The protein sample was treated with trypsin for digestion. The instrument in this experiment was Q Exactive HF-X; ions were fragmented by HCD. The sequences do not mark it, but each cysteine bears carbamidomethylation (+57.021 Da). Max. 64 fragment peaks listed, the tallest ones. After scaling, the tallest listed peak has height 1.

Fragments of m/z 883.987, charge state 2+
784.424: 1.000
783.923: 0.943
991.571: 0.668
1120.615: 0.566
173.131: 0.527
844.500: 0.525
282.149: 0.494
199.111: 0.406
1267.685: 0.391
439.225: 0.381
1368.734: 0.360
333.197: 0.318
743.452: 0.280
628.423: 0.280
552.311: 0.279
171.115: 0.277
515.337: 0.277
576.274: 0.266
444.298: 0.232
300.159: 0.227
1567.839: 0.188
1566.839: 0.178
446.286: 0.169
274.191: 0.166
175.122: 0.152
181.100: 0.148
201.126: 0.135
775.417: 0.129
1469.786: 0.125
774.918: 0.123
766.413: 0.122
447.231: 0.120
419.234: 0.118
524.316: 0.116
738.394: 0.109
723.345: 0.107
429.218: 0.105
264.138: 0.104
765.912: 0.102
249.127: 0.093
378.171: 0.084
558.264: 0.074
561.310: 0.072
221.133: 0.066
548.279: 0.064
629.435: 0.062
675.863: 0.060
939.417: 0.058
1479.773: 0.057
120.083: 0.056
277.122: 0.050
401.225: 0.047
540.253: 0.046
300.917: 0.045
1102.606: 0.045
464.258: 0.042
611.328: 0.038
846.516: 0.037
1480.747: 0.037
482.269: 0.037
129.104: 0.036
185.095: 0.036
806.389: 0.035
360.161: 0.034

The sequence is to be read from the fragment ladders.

With m/z 883.987 and charge 2+, the precursor has a neutral mass of 1765.959 Da.

Here is the y series, read from the C-terminus and starting from water plus a proton (19.018):
y1 175.122: +156.104 = R
y2 274.191: +99.069 = V
y4 444.298: +170.107 = a gap (could be A + V, or G + L/I, in either order)
y5 515.337: +71.039 = A
y6 628.423: +113.086 = L/I
y7 743.452: +115.029 = D
y8 844.500: +101.048 = T
y9 991.571: +147.071 = F
y10 1120.615: +129.044 = E
y11 1267.685: +147.070 = F
y12 1368.734: +101.049 = T
y13 1469.786: +101.052 = T
y14 1566.839: +97.053 = P
From the last y ion to the whole peptide (MH+): 200.13 = a gap (could be L/I + S, or T + V, in either order)

What the steps support is <200.13>PTTFEFTDLA<170.107>VR; they leave the rest open. I and L are not distinguished.

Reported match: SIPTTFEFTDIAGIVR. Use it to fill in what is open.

200.13: SI, 200.116 by calculation
170.107: GI, 170.106 by calculation
Its calculated mass is 1765.925 Da, and the precursor gives 1765.959.

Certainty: confident, 99%
Annotation:
mz,ion
784.424,y14 2+ 13C
783.923,y14 2+
991.571,y9
1120.615,y10
173.131,a2
844.500,y8
282.149,internal PTT-H2O
199.111,internal PT
1267.685,y11
1368.734,y12
743.452,y7
628.423,y6
171.115,internal GI
515.337,y5
576.274,internal PTTFE
444.298,y4
300.159,internal PTT
1567.839,y14 13C
1566.839,y14
274.191,y2
175.122,y1
181.100,internal PT-H2O
201.126,b2
775.417,y14-NH3 2+
1469.786,y13
774.918,y14-H2O 2+
447.231,internal PTTF
723.345,internal PTTFEF
249.127,internal TF
378.171,internal TFE
221.133,internal TF-CO
675.863,y12-H2O 2+
120.083,F immonium
277.122,internal FE
1102.606,y10-H2O
482.269,b5-H2O
360.161,internal TFE-H2O